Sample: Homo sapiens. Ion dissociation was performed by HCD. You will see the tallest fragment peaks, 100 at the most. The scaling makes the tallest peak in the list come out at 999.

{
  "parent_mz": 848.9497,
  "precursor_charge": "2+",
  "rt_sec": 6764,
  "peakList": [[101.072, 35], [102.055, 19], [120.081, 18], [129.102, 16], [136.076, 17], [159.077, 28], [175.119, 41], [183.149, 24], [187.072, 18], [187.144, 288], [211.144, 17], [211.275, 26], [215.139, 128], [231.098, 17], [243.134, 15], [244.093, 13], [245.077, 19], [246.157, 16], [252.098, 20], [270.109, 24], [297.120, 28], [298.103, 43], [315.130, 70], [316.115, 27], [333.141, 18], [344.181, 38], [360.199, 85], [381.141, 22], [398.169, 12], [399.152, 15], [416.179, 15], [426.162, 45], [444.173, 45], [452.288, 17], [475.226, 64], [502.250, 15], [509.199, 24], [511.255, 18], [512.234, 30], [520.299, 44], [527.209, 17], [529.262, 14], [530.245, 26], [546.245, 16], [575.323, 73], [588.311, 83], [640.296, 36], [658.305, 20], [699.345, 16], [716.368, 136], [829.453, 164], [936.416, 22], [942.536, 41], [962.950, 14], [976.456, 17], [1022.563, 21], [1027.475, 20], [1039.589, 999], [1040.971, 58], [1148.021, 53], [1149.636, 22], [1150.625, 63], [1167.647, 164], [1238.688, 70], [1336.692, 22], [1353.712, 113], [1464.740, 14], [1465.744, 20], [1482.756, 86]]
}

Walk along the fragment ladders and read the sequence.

Since the precursor at m/z 848.9497 has charge 2+, its neutral mass is 1695.885 Da.

Here is the y series, read from the C-terminus and starting from water plus a proton (19.018):
y1 175.119: +156.101 = R
y2 246.157: +71.038 = A
y3 360.199: +114.042 = N
y4 475.226: +115.027 = D
y5 588.311: +113.085 = L/I
y6 716.368: +128.057 = Q
y7 829.453: +113.085 = L/I
y8 942.536: +113.083 = L/I
y9 1039.589: +97.053 = P
y10 1167.647: +128.058 = Q
y11 1238.688: +71.041 = A
y12 1353.712: +115.024 = maybe D
y13 1482.756: +129.044 = E
The last y ion falls 214.14 short of MH+, which corresponds to a gap (could be L/I + T, in either order)

b series | from N-terminus | start H+ (1.007):
b2 215.139: +214.132 = a gap (could be L/I + T, in either order)
b3 344.181: +129.042 = E
b 530.245: +186.064 = a gap (could be W, or A + D, or E + G, in either order)
b 658.305: +128.060 = Q

These singly charged ions give only part of the sequence: [214.132 Da]E[115.024 Da]AQPLLQLDNAR. L = Leu or Ile.

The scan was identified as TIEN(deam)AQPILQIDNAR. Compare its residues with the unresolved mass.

The gap of 214.132 is TI, calculated 214.132.
The gap of 115.024 is N(deam), calculated 115.027.
The whole peptide comes to 1695.879 Da, against 1695.885 measured.

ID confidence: 0.99
Ions assigned: Q immonium = 101.07; E immonium = 102.06; internal N(deam)A-CO = 159.08; y1 = 175.12; internal PI-CO = 183.15; internal N(deam)A = 187.07; a2 = 187.14; internal PI = 211.14; b2 = 215.14; internal IE = 243.13; internal EN(deam) = 245.08; y2 = 246.16; internal EN(deam)A-H2O = 298.10; internal N(deam)AQ = 315.13; internal EN(deam)A = 316.12; b3 = 344.18; y3 = 360.20; internal EN(deam)AQ = 444.17; internal QPIL = 452.29; y4 = 475.23; a5 = 502.25; b5-H2O = 512.23; y9(2+) = 520.30; b5 = 530.25; y10-H2O(2+) = 575.32; y5 = 588.31; b6-H2O = 640.30; b6 = 658.31; y6-NH3 = 699.35; y6 = 716.37; y7 = 829.45; y8 = 942.54; y9-NH3 = 1022.56; y9 = 1039.59; y10-H2O = 1149.64; y10-NH3 = 1150.63; y10 = 1167.65; y11 = 1238.69; y12-NH3 = 1336.69; y12 = 1353.71; y13-H2O = 1464.74; y13-H2O M+1 = 1465.74; y13 = 1482.76